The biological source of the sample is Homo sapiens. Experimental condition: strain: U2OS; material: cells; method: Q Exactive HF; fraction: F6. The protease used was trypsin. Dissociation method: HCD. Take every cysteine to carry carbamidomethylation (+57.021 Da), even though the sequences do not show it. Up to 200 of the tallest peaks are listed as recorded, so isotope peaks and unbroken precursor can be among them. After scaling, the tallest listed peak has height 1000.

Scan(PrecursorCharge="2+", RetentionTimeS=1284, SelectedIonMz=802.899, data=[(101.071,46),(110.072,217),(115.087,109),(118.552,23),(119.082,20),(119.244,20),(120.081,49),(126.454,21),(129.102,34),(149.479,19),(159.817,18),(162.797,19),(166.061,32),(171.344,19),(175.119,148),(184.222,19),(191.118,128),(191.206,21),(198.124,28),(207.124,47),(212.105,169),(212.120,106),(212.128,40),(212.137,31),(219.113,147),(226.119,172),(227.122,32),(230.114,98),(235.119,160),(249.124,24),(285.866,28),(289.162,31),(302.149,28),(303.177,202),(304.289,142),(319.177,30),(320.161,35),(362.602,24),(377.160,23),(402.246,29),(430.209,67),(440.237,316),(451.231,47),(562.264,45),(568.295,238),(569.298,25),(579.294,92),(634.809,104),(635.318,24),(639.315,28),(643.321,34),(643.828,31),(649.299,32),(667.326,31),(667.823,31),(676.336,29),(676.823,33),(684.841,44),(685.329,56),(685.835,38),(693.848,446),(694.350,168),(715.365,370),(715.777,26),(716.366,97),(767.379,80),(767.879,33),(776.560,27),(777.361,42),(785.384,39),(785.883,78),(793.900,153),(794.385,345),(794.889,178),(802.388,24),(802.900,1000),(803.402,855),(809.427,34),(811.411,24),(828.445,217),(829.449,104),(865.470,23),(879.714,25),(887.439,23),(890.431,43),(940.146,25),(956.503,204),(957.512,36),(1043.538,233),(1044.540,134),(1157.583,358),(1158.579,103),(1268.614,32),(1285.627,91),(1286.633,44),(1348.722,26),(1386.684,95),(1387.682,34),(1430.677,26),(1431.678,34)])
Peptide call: AFTQNSQLFQHQR 0.99
PTMs: none; Molecular formula: C70H105N23O21; Explained intensity: 81%; Protein: Zinc finger protein 383 (ZNF383, Q8NA42); Position in protein: 402-414; Taxon: Homo sapiens; Measured neutral mass: 1603.783 Da
Marked peaks: precursor^2 at 802.900 | precursor^2 M+1 at 803.402 | y11^2 at 693.848 | y5 at 715.365 | y9 at 1157.583 | precursor-NH3^2 at 794.385 | y3 at 440.237 | y4 at 568.295 | y8 at 1043.538 | y6 at 828.445 | imm(H) at 110.072 | y7 at 956.503 | y2 at 303.177 | precursor-NH3^2 M+1 at 794.889 | internal TQ-H2O at 212.105 | y11^2 M+1 at 694.350 | precursor-H2O^2 at 793.900 | y1 at 175.119 | b2 at 219.113 | y8 M+1 at 1044.540 | a2 at 191.118 | y6 M+1 at 829.449 | y10-NH3^2 at 634.809 | y9 M+1 at 1158.579 | internal TQ at 230.114 | y5 M+1 at 716.366 | y11 at 1386.684 | y9^2 at 579.294 | y10 at 1285.627 | y12^2 at 767.379 | b4-H2O at 430.209 | y11-NH3^2 at 685.329 | imm(F) at 120.081 | imm(Q) at 101.071 | b5 at 562.264 | y10 M+1 at 1286.633 | y11-H2O^2 at 684.841 | b8 at 890.431 | b7 at 777.361 | y11-NH3^2 M+1 at 685.835 | y7 M+1 at 957.512 | b3 at 320.161 | b12 M+1 at 1431.678 | y10^2 at 643.321 | y11 M+1 at 1387.682 | y12^2 M+1 at 767.879 | b6 at 649.299 | y10-NH3 at 1268.614 | y10^2 M+1 at 643.828 | b3-H2O at 302.149 | b12 at 1430.677 | y4 M+1 at 569.298 | internal FT at 249.124 | y6-NH3 at 811.411